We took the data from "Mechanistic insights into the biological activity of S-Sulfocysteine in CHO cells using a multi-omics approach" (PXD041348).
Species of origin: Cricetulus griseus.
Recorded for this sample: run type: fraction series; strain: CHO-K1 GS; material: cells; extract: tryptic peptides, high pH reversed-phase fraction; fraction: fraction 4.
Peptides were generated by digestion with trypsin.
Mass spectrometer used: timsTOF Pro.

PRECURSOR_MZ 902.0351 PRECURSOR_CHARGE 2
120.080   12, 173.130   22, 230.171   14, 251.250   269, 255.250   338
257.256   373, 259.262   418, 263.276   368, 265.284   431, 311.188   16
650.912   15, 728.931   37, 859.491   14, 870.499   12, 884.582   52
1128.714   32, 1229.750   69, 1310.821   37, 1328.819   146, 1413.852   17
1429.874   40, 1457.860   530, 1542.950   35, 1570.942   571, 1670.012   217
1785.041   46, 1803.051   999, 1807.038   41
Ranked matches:
1. (+304.21)-FK(+304.21)PFTVEIVD: 0.99
Elemental formula: C74[13C]14H137N13[15N]4O22
Theoretical neutral mass: 1802.0475 Da
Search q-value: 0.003
Protein: Phosphoglucomutase 1 (Pgm1, A0A8C2N2H1)
Protein positions: 199-208
Cleavage: one end was not made by the enzyme
Peak identities: b2 at 884.58, b5 at 1229.75, b6 at 1328.82, b7 at 1457.86, b8 at 1570.94, b9 at 1670.01, a7 at 1429.87, a8 at 1542.95, precursor at 1803.05, Imm-F at 120.08